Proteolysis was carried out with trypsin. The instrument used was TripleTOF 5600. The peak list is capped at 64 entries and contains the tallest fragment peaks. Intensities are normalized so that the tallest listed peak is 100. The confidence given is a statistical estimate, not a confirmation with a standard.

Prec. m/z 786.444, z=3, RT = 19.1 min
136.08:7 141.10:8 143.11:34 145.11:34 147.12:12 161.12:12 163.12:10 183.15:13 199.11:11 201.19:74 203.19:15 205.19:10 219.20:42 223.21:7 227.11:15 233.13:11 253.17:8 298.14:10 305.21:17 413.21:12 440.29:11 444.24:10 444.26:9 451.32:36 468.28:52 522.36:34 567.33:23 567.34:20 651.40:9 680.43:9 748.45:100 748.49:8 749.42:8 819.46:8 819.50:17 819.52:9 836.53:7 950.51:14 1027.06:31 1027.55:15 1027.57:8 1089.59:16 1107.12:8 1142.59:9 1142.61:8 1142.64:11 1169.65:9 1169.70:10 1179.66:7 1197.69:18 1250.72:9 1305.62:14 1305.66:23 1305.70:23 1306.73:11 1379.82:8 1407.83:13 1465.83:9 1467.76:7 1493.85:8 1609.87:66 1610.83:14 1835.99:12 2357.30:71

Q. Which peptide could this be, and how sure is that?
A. [iTRAQ8plex]-YVIRPYTPISDPEAK[iTRAQ8plex]
ID confidence: 99%
Lower-ranked matches: none

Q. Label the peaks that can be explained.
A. 253.17: y2-NH3 2+, 298.14: int. PEA, 305.21: intact tag, 440.29: a1, 451.32: y1, 468.28: b1, 522.36: y2, 567.34: b2, 651.40: y3, 680.43: b3, 748.45: y4, 819.50: b4-NH3, 836.53: b4, 950.51: y6, 1142.64: y8-H2O, 1169.70: a7, 1179.66: b7-H2O, 1197.69: b7, 1407.83: b9, 1609.87: b11, 1835.99: b13

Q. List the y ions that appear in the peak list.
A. y1, y2, y3, y4 and y6.

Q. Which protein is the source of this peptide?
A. NADH-cytochrome b5 reductase (Ahy_B10g100658, A0A444WXE2), residues 137 to 151.